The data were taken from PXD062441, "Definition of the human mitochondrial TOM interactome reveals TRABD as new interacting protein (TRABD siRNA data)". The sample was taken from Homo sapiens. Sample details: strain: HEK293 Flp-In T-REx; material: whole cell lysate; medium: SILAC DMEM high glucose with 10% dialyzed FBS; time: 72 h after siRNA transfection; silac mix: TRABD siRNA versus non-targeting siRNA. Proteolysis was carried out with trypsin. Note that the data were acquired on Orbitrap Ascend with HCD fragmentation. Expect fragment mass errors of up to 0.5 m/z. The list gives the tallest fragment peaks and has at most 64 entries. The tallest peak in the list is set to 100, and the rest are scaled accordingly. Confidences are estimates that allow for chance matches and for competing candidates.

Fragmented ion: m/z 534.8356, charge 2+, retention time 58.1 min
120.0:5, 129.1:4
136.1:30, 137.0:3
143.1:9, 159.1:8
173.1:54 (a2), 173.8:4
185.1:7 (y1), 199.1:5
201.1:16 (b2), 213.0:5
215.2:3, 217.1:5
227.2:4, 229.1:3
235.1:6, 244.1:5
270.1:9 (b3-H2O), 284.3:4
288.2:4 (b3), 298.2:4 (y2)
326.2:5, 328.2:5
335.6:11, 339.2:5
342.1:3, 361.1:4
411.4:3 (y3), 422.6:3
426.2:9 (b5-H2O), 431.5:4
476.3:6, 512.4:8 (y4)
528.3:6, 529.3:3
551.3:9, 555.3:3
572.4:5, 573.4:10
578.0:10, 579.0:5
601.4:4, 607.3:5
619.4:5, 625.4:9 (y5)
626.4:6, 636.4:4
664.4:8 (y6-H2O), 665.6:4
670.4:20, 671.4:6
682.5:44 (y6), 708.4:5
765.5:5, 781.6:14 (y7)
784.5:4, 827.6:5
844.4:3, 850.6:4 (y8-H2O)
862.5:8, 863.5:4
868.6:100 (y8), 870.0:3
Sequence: TVSVGLTLLR[+10.0083]
How sure: 99%
PTMs: a heavy SILAC label on R10 | Theoretical neutral mass: 1067.6578 Da | Error: -1.1 ppm | Matched intensity: 50% | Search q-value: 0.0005 | Organism: Homo sapiens | Observed mass: 1067.657 Da